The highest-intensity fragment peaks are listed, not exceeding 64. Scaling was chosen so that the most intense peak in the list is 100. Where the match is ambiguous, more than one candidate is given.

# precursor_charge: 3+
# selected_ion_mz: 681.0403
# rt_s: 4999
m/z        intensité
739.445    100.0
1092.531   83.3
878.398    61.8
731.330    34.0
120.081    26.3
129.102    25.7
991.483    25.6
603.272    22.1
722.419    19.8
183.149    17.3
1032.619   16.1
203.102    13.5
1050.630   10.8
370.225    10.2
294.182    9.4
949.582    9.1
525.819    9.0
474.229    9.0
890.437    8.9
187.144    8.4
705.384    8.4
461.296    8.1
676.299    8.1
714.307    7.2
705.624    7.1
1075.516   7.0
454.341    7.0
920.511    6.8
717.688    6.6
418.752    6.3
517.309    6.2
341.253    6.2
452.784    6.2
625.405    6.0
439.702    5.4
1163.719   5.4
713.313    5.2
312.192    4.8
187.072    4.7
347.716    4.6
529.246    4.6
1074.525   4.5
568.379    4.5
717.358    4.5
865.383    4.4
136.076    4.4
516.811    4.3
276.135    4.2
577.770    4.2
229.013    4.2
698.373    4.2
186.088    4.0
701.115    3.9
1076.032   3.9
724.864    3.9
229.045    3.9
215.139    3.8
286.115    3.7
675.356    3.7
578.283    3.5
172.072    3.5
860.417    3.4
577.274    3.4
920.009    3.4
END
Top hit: KLVINGNPITIFQERDPS
Confidence in the match: very strong, 99%
Calculated mass: 2040.1004 Da
Mass error: -0.6 ppm
Matched intensity: 76%
Bonds covered: 13 of 17
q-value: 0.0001
Protein match: Glyceraldehyde-3-phosphate dehydrogenase (GAPDH, P04406)
Location: 66-83
Protein's organism: Homo sapiens
Peak identities: y2 at 203.102; y4 at 474.229; y5 at 603.272; y6 at 731.330; y7 at 878.398; y7^2+ at 439.702; y8 at 991.483; y9 at 1092.531; b3 at 341.253; b4 at 454.341; b5 at 568.379; b6 at 625.405; b7 at 739.445; b7^2+ at 370.225; b8^2+ at 418.752; b9 at 949.582; b10 at 1050.630; b10^2+ at 525.819; b11 at 1163.719; b16^2+ at 920.009; y6-H2O at 713.313; y6-NH3 at 714.307; y9-H2O at 1074.525; b7-NH3 at 722.419; b10-H2O at 1032.619; b10-H2O^2+ at 516.811; b10-NH3^2+ at 517.309; int(NG) at 172.072; int(IT-CO) at 187.144; int(IT) at 215.139; int(FQ) at 276.135; int(NGN) at 286.115; int(PIT-H2O) at 294.182; int(PIT) at 312.192; immonium F at 120.081; b16^2+ M+1 at 920.511

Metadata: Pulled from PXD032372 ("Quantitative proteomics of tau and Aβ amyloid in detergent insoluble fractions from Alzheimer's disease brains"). This sample is of Homo sapiens origin. Experimental condition: material: frontal cortex; clinical group: Alzheimer's disease. Proteins were proteolysed with Lys-N. MS/MS on Orbitrap Eclipse, fragmentation by HCD.